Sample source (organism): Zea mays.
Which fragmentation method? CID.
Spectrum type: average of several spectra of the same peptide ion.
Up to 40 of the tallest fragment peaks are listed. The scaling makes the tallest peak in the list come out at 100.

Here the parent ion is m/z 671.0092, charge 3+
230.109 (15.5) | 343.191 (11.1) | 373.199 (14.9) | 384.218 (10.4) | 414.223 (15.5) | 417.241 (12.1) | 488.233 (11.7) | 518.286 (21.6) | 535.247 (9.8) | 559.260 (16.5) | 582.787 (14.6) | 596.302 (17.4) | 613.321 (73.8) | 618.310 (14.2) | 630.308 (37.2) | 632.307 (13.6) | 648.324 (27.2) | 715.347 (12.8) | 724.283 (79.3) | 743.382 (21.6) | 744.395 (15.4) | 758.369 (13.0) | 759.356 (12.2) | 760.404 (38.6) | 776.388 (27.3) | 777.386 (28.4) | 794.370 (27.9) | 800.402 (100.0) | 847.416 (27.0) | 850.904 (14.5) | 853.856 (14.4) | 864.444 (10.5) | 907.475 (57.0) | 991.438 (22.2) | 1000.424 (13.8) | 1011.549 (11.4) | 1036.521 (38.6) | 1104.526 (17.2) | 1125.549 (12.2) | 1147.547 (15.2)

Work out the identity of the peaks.
613.321 b6+, 907.475 y8+, 1036.521 y9+, 760.404 y7+, 630.308 y6-NH3+, 776.388 b7+, 847.416 b8+, 743.382 y7-NH3+, 518.286 y5+, 596.302 b6-NH3+, 1104.526 b10+, 230.109 b2+, 414.223 b4+, 744.395 y7-NH3+ isotope, 1147.547 y10-NH3+, 582.787 y10++, 618.310 y11++, 758.369 b7-H2O+, 759.356 b7-NH3+, 417.241 y4+, 343.191 b3+, 384.218 int LAQA

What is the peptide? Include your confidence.
TQLAQAYAQEFLETVGNK 99%